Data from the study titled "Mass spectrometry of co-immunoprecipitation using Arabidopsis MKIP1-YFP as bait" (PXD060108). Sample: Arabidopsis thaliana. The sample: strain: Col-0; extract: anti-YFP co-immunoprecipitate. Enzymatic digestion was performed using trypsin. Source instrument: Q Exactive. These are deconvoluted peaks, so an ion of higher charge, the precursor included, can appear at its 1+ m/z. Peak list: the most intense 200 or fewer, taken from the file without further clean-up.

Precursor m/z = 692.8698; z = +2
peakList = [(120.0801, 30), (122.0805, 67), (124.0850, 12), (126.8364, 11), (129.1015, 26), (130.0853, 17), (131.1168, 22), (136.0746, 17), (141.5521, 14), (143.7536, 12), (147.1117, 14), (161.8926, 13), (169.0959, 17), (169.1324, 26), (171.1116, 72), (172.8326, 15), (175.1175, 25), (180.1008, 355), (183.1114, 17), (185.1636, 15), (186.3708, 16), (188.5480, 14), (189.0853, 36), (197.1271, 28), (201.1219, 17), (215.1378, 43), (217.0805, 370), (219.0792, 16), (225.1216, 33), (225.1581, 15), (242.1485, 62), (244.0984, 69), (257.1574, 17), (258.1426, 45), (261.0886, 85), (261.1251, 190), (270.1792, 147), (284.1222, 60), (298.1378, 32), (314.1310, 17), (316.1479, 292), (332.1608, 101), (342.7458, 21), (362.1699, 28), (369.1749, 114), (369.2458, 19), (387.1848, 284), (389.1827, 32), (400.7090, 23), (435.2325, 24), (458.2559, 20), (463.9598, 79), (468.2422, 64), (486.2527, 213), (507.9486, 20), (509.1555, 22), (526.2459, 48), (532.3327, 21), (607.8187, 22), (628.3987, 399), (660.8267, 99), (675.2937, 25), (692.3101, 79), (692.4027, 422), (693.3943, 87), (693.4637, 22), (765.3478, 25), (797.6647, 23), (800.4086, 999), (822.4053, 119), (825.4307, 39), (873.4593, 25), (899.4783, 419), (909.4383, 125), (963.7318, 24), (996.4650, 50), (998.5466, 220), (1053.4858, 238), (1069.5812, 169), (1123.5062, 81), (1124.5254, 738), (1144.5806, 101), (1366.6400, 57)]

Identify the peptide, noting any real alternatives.
SEVAVVPADLEQK
Estimated confidence: 0.99

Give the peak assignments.
800.4086 y7, 899.4783 y8, 217.0805 b2, 316.1479 b3, 387.1848 b4, 998.5466 y9, 486.2527 b5, 1069.5812 y10, 270.1792 internal VAV, 369.1749 b4-H2O, 171.1116 internal VA, 468.2422 b5-H2O, 284.1222 internal PAD, 526.2459 internal PADLE, 258.1426 y2-NH3, 189.0853 a2, 298.1378 b3-H2O, 197.1271 internal VP, 129.1015 y1-H2O, 169.1324 internal VP-CO, 400.7090 y7 2+, 458.2559 a5, 369.2458 internal VAVV, 130.0853 y1-NH3, 169.0959 internal PA, 257.1574 y2-H2O, 147.1117 y1

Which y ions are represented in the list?
y1, y7, y8, y9 and y10.

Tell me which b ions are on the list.
b2, b3, b4 and b5.

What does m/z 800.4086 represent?
That's y7 at m/z 800.4086, in other words the last 7 residues (PADLEQK), charge 1+.